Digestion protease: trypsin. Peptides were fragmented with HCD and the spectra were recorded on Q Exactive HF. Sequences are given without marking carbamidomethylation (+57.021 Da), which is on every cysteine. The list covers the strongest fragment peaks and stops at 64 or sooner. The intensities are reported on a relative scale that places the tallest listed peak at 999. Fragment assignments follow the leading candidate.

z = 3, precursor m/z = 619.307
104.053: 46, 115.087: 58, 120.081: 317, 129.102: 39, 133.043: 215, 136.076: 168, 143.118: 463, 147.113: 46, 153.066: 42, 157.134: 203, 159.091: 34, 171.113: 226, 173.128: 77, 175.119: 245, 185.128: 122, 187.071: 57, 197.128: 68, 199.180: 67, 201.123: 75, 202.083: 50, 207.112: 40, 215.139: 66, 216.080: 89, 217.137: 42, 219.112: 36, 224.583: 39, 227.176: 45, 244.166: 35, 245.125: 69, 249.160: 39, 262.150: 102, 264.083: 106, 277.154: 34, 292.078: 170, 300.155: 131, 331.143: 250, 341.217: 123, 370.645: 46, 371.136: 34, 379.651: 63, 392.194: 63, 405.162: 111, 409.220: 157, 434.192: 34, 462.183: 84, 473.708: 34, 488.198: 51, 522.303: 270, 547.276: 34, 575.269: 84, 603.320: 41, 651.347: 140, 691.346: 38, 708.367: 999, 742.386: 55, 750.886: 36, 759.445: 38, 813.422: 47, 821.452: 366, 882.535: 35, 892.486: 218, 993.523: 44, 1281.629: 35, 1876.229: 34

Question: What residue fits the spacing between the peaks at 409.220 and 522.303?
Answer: Measured gap 113.083 versus residue mass 113.084: a match to leucine or isoleucine (L/I).

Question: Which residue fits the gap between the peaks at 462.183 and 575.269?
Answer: The peaks are 113.086 apart, matching leucine or isoleucine (L/I) with residue mass 113.084.

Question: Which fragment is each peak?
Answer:
* 175.119 = y1
* 262.150 = y2
* 409.220 = y3
* 522.303 = y4
* 651.347 = y5
* 708.367 = y6
* 821.452 = y7
* 892.486 = y8
* 171.113 = b2
* 331.143 = b3
* 462.183 = b4
* 575.269 = b5
* 245.125 = y2-17
* 392.194 = y3-17
* 691.346 = y6-17
* 143.118 = a2
* 434.192 = a4
* 547.276 = a5
* 157.134 = int(AI-28)
* 173.128 = int(IS-28)
* 185.128 = int(AI)
* 187.071 = int(GE)
* 201.123 = int(IS)
* 202.083 = int(SN)
* 264.083 = int(CM-28)
* 292.078 = int(CM)
* 300.155 = int(IGE)
* 405.162 = int(CMI)
* 104.053 = immonium M
* 120.081 = immonium F
* 133.043 = immonium C(cam)

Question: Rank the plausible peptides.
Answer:
#1 AVCMISNSTAIGEIFSR (very strong, 99%)